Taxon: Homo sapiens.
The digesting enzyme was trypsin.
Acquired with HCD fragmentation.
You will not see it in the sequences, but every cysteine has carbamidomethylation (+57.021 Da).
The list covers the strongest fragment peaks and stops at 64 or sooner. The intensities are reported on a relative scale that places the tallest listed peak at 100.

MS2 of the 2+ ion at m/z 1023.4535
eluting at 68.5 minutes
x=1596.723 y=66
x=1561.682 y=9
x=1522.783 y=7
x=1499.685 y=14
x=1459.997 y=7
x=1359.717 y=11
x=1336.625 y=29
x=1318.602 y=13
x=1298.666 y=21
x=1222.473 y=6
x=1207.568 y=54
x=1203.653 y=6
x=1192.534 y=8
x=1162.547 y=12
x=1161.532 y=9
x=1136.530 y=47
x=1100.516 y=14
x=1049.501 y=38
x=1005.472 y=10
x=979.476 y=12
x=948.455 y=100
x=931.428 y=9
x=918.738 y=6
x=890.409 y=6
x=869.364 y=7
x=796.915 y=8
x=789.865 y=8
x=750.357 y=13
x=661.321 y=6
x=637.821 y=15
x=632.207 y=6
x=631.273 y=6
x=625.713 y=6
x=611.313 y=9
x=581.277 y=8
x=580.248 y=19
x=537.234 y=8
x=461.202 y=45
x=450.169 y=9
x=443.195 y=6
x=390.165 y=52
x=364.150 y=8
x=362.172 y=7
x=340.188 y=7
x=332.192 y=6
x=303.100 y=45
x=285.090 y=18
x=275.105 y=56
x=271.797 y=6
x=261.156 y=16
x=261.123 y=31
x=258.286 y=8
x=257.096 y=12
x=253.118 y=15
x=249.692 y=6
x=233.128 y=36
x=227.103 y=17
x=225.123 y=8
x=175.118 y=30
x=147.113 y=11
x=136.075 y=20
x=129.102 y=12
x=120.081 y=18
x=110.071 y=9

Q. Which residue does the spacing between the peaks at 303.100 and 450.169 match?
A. Observed 147.069, residue mass 147.068, matched to phenylalanine (F).

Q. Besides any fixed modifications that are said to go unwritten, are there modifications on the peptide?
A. Yes. Modification entry: acetylation on the N-terminus.

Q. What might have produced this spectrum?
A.
1) (ac)-EMFPYEASTPTGISASCR [99%]

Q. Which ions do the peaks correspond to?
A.
* 120.081 = imm(F)
* 136.075 = imm(Y)
* 175.118 = y1
* 233.128 = int PY-CO
* 261.123 = int PY
* 275.105 = a2
* 285.090 = b2-H2O
* 303.100 = b2
* 364.150 = int YEA
* 390.165 = int PYE
* 450.169 = b3
* 461.202 = int PYEA
* 537.234 = int FPYE
* 580.248 = y5
* 750.357 = y7
* 789.865 = y15-H2O++
* 931.428 = y9-NH3
* 948.455 = y9
* 1049.501 = y10
* 1136.530 = y11
* 1207.568 = y12
* 1318.602 = y13-H2O
* 1336.625 = y13
* 1499.685 = y14
* 1596.723 = y15

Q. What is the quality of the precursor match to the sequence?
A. The deviation from the calculated m/z of 1023.4508 is +2.6 ppm.